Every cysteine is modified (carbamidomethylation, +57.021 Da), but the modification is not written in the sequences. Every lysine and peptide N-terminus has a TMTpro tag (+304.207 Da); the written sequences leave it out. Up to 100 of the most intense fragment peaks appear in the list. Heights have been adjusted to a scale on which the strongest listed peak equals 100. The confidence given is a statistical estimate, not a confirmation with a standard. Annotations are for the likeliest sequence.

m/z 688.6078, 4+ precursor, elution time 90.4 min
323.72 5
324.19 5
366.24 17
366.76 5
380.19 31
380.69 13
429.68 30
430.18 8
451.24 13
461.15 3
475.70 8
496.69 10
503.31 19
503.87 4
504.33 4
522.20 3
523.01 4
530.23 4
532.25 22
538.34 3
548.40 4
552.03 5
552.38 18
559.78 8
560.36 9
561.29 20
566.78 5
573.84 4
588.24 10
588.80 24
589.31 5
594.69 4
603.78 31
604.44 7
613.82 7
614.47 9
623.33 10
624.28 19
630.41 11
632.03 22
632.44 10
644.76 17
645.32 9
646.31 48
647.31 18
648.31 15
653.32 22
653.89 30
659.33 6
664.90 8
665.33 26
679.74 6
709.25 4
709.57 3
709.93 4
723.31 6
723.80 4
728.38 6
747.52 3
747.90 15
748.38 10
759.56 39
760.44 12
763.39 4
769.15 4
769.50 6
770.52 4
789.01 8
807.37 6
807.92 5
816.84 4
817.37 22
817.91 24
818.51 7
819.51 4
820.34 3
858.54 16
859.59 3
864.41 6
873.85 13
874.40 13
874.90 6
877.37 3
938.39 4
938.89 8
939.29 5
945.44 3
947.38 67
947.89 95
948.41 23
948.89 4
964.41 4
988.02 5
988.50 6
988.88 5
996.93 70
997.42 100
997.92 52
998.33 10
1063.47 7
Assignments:
630.41	y5+
874.40	y7+
588.24	y10++
644.76	y11++
873.85	y15++
947.89	y16++
632.03	y16+++
997.42	y17++
532.25	b2+
646.31	b3+
858.54	b5+
759.56	b4+ or y13++
817.37	y14++ or b12++
647.31	b3+ iso1
859.59	b5+ iso1
Proposed peptide: INNIVFLDTELGDEEDVAERR
Conf.: near certain, 99%
Mods: only the fixed ones
Formula: C112[13C]7H192N30[15N]2O42
Precursor error: -1.0 ppm
Share of listed intensity explained: 32%
Cleavages seen: 9 of 20
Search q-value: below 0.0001
From protein: Uncharacterized protein (KY5_6403c, A0A291QI82)
Protein positions: 93-113
Species: Streptomyces formicae
Order taken from the database: I1-N2, L7-E10, G12-E14, E15-D16, V17-R21

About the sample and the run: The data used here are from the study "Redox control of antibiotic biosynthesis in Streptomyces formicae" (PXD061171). Species of origin: Streptomyces formicae. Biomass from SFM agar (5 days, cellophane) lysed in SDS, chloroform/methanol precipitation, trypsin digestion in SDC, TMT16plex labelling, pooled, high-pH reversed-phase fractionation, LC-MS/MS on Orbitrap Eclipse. Experimental condition: material: whole-cell biomass; medium: SFM agar; time: 5 days growth. The proteins were cleaved with trypsin. The measurements used Orbitrap Eclipse as the mass spectrometer and CID for fragmentation. MS2 resolution: low (0.5 m/z tolerance).